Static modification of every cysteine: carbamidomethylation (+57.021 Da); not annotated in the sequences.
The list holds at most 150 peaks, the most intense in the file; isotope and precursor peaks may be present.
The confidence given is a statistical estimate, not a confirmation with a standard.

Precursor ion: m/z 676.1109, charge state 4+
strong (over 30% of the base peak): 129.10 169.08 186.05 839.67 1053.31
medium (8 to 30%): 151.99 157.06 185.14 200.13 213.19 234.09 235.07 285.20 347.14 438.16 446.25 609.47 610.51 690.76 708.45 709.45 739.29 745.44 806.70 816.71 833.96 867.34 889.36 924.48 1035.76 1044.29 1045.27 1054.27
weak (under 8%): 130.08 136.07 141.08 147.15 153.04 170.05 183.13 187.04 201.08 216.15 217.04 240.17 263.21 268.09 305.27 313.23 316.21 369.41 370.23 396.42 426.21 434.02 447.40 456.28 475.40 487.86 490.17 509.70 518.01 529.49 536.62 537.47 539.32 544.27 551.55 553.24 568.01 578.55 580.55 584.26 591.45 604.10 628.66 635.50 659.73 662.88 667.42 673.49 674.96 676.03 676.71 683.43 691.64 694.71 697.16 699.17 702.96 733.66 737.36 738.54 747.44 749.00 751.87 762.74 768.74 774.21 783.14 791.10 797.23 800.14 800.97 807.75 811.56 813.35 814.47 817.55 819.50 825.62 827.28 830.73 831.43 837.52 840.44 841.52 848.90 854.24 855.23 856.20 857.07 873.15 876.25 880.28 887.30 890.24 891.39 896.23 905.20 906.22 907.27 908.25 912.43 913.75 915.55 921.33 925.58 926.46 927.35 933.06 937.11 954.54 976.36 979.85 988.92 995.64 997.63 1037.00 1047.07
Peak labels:
- y1 +K, 147.15
- y2 +S, 234.09
- y3 +L, 347.14
- y4 +V, 446.25
- y5 +Y, 609.47
- y6 +V, 708.45
- y7 +E, 837.52
- y8 +S, 924.48
- y19²⁺, 1053.31
- y22³⁺ +LAK, 806.70
- y23³⁺ +V, 839.67
- b2 +GQ, 186.05
- b3 +V, 285.20
- b17²⁺, 889.36
- y1-H2O, 129.10
- b2-NH3, 169.08
- imm Y, 136.07
- y4 13C, 447.40
- y5 13C, 610.51
- y8 13C, 925.58
Proposed sequence: GQVLAKPGSITPHTDFQSEVYVLSK (confidence 99%)
Molecular formula: C122H193N31O38; Error: +0.8 ppm; Explained intensity: 44%; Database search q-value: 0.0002; Observed mass: 2700.414 Da; Residues whose order the peaks leave open: G1-Q2, L4-K6, P7-Q17

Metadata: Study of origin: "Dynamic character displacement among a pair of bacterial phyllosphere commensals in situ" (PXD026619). The study's record names Rhizobium sp. Leaf68 and Sphingomonas sp. Leaf257. Cell pellets lysed in urea with sonication, reduced, alkylated, trypsin digested, C18 desalted; analysed by nanoUPLC on Orbitrap Fusion Tribrid, 3% ACN/0.1% FA resolubilization. The protease used was trypsin. MS/MS on Orbitrap Fusion, fragmentation by HCD. Fragment tolerance: 0.5 m/z.